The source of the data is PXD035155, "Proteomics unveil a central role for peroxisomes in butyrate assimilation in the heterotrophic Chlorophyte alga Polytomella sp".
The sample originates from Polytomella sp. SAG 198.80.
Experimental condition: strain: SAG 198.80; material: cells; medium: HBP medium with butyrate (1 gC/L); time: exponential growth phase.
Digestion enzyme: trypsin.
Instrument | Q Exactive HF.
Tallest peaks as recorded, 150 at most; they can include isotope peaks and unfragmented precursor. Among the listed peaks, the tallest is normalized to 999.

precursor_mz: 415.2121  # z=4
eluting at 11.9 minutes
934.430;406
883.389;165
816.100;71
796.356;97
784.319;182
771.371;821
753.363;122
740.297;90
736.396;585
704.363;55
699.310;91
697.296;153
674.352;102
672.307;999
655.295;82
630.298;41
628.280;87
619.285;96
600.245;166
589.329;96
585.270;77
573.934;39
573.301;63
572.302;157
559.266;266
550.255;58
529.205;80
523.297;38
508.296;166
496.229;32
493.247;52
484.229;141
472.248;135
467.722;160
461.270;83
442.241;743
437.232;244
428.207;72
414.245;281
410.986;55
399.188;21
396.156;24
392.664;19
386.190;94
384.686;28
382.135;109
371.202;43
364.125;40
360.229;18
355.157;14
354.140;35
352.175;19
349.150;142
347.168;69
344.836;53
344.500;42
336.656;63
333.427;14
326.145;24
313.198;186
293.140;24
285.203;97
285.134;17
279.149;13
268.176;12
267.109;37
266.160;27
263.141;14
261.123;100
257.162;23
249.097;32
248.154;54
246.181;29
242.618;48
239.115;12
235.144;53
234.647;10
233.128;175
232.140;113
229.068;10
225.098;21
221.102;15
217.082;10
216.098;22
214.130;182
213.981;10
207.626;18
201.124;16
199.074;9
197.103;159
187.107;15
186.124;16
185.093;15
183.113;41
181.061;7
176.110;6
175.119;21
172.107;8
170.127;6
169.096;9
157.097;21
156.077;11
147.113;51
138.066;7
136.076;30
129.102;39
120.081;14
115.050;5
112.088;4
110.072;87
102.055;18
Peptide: GRVEVDEHFQTNVK
Assignment confidence: 99%
Calculated monoisotopic mass: 1656.8220 Da | Precursor mass error: -1.6 ppm | Explained intensity: 35% | Bonds covered: 10 of 13 | Source protein: Dihydrolipoyl dehydrogenase (PPAR00522_LOCUS5763, A0A6U0UY25) | Position in protein: 330-343
Interpreted peaks: 102.06 imm(E), 110.07 imm(H), 112.09 imm(R-NH3), 120.08 imm(F), 129.10 y(1)-H2O, 147.11 y(1), 197.10 b(2)-NH3, 214.13 b(2), 246.18 y(2), 285.20 a(3), 313.20 b(3), 364.13 internal DEH-H2O, 382.14 internal DEH, 414.25 a(4), 437.23 y(7)++, 442.24 b(4), 461.27 y(4), 523.30 b(5)-H2O, 529.21 internal DEHF, 559.27 y(9)++, 572.30 y(5)-NH3, 589.33 y(5), 736.40 y(6)
Likely co-fragmented peptide: SPFEHADVVTTTSHK, 4+, precursor 414.71. Ions: 185.09 b(2), 371.20 y(3), 472.25 y(4), 573.30 y(5), 883.39 b(8)